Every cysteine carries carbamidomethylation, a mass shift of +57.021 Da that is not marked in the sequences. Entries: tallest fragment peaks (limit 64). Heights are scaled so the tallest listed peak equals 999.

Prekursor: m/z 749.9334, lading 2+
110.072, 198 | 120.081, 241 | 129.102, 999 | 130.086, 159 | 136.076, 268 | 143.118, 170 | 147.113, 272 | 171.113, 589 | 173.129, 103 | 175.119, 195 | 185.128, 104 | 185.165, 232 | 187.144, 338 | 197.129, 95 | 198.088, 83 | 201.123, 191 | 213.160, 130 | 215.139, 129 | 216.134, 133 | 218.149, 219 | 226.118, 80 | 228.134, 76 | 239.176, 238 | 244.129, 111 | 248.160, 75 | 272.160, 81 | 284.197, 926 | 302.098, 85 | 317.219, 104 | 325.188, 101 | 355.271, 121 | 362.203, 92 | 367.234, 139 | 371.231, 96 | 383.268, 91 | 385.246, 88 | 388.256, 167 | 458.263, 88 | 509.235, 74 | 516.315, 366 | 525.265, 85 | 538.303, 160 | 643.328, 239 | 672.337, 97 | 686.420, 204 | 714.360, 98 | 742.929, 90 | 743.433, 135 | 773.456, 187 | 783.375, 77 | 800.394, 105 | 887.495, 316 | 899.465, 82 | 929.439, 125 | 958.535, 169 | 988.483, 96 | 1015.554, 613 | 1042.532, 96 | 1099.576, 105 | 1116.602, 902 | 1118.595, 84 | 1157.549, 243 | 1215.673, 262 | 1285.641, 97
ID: VAIVTGANSGIGAAVAK [99%]
PTMs: none
Elemental formula: C65H115N19O21
Calculated monoisotopic mass: 1497.8515 Da
Error: +0.5 ppm
Cleavages seen: 13 of 16
Protein match: Uncharacterized protein (GEV33_007697, A0A8J6LAU3)
Location: 650-666
Observed mass: 1497.852 Da
Marked peaks: 129.102 -> y1-H2O, 130.086 -> y1-NH3, 143.118 -> a2, 147.113 -> y1, 171.113 -> b2, 185.128 -> internal AI, 185.165 -> internal IV-CO, 201.123 -> y2-NH3, 213.160 -> internal IV, 218.149 -> y2, 228.134 -> internal GIG, 284.197 -> b3, 317.219 -> y3, 355.271 -> a4, 371.231 -> y4-NH3, 383.268 -> b4, 385.246 -> internal AIVT, 388.256 -> y4, 516.315 -> y6, 686.420 -> y8, 773.456 -> y9, 887.495 -> y10, 958.535 -> y11, 1015.554 -> y12, 1099.576 -> y13-NH3, 1116.602 -> y13, 1215.673 -> y14

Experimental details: The sample analysed here came from Tenebrio molitor. The sample: material: ovary; time: 1 days post-eclosion. Peptides were generated by digestion with trypsin. Instrument: Q Exactive HF, HCD.